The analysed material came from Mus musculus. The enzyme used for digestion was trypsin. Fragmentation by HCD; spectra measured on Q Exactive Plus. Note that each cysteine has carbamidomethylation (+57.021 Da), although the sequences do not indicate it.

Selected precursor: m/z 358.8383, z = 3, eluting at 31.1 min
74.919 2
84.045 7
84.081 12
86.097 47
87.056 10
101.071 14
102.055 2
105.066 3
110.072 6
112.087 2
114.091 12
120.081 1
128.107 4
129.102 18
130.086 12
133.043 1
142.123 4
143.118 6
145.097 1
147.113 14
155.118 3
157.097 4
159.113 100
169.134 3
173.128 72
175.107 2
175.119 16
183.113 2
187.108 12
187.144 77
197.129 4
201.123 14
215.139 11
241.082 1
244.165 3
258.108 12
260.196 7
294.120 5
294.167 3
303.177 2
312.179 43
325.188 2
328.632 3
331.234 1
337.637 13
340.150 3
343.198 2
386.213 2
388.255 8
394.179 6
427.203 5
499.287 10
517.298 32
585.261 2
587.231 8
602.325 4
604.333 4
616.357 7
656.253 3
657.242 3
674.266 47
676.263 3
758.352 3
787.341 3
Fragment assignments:
175.119 y1
312.179 y2
427.203 y3
587.231 y4
294.120 y4^2
674.266 y5
337.637 y5^2
787.341 y6
394.179 y6^2
187.108 b2
294.167 y2-H2O
656.253 y5-H2O
657.242 y5-NH3
328.632 y5-H2O^2
159.113 a2
173.128 int VT-CO
183.113 int VT-H2O
187.144 int TL-CO
197.129 int TL-H2O
201.123 int VT
215.139 int TL
86.097 imm. L/I
110.072 imm. H
112.087 imm. R-NH3
133.043 imm. C(cam)
Leading candidate: SVTLSCDHR
Confidence in the match: very strong, 99%
Modifications: only the fixed ones
Elemental formula: C42H71N15O16S
Precursor error: +0.6 ppm
Share of listed intensity explained: 68%
Bond coverage: 7 of 8
Source protein: Dihydrolipoyllysine-residue acetyltransferase component of pyruvate dehydrogenase complex, mitochondrial (Dlat, Q8BMF4)
Taxon: Mus musculus
Neutral mass: 1073.493 Da